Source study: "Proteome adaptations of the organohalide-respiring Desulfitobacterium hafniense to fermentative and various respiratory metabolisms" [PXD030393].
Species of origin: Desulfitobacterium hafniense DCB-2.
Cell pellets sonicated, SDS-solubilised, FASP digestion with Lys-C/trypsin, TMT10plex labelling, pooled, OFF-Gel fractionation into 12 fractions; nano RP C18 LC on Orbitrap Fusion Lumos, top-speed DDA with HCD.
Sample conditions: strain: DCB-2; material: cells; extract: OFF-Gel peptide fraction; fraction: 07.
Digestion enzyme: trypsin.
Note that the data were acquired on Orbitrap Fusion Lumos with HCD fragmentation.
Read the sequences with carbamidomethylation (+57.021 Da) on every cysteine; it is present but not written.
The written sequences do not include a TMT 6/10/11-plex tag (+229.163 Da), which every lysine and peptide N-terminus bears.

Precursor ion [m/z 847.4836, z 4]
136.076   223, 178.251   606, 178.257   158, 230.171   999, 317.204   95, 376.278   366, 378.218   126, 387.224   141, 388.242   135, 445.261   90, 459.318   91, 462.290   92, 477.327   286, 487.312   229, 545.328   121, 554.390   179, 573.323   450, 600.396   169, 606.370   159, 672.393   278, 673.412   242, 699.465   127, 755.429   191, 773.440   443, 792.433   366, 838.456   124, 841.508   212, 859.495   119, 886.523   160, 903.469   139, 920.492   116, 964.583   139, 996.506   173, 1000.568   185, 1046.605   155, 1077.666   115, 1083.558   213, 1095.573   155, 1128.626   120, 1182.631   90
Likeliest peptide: SAGQVTINQPVKPQANIVYQGEETK
P(correct): 99%
Formula: C141[13C]12H251N36[15N]3O46; Monoisotopic mass: 3385.8814 Da; Backbone bonds with an ion: 18 of 24; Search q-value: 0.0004; Organism: Desulfitobacterium hafniense; Stretches of unproven order: P10-K12, P13-N16, G21-E22
Annotation: y1 at 376.278; y2 at 477.327; y3 at 606.370; y5 at 792.433; y6 at 920.492; y7 at 1083.558; y8 at 1182.631; b1 at 317.204; b2 at 388.242; b3 at 445.261; b4 at 573.323; b5 at 672.393; b6 at 773.440; b7 at 886.523; b8 at 1000.568; b9 at 1128.626; b12²⁺ at 841.508; b16²⁺ at 1046.605; y2-H2O at 459.318; y6-NH3 at 903.469; b6-H2O at 755.429; a4 at 545.328; int PVK at 554.390; Imm-Y at 136.076; whole tag at 230.171